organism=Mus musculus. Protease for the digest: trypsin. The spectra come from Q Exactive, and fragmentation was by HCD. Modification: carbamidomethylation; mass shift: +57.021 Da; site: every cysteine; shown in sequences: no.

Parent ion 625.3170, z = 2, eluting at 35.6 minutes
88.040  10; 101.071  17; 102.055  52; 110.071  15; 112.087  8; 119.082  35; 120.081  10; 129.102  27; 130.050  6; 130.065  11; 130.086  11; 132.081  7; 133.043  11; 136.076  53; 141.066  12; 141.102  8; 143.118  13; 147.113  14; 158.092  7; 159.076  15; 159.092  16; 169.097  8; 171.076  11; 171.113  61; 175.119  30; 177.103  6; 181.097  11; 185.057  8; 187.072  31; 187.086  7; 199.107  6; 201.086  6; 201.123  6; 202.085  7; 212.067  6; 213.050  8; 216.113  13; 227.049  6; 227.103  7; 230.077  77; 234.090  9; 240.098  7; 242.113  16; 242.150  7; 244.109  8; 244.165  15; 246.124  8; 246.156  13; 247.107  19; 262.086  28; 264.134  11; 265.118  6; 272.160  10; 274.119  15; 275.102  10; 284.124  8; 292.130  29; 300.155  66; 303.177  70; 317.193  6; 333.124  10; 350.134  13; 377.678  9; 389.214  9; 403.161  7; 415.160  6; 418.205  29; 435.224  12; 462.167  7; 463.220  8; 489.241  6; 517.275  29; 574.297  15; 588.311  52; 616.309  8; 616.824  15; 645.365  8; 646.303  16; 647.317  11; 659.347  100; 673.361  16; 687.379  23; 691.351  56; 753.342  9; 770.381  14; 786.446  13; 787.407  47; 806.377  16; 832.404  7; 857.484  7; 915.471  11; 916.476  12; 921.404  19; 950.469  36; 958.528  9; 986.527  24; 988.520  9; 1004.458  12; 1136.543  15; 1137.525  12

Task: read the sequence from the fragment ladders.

The precursor ion (m/z 625.3170, charge 2+) has a neutral mass of 1248.619 Da.

Start at 19.018 (water plus a proton) and follow the y series from the C-terminus:
y1 175.119: +156.101 = R
y2 246.156: +71.037 = A
y3 303.177: +57.021 = G
y4 418.205: +115.028 = D
y5 517.275: +99.070 = V
y6 588.311: +71.036 = A
y7 659.347: +71.036 = A
y8 787.407: +128.060 = Q
y9 950.469: +163.062 = Y
y? 1136.543: +186.074 = maybe W, or A + D, or E + G; order not shown
Interval from the last y ion to the full peptide (MH+): 113.08 = L/I

For the b series, read from the N-terminus and start from a proton (1.007):
b2 171.113: +170.106 = maybe A + V, or G + L/I; order not shown
b3 300.155: +129.042 = E
b4 463.220: +163.065 = Y

Given the precursor mass, the b ion at 171.113 and the y ion at 1136.543 break bonds that are 57.02 apart: G

Match: LGEYQAAVDGAR, calculated mass 1248.610 Da. The mass differences alone cannot distinguish L from I.

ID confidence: confident, 99%
Peaks accounted for: 659.347 y7; 303.177 y3; 300.155 b3; 171.113 b2; 136.076 immonium Y; 588.311 y6; 102.055 immonium E; 787.407 y8; 950.469 y9; 175.119 y1; 517.275 y5; 418.205 y4; 101.071 immonium Q; 1136.543 y11; 770.381 y8-NH3; 143.118 a2; 246.156 y2; 350.134 GEY internal; 435.224 a4; 88.040 immonium D; 272.160 a3; 112.087 immonium R-NH3; 616.309 p-H2O++; 463.220 b4; 242.150 AAV internal; 158.092 y1-NH3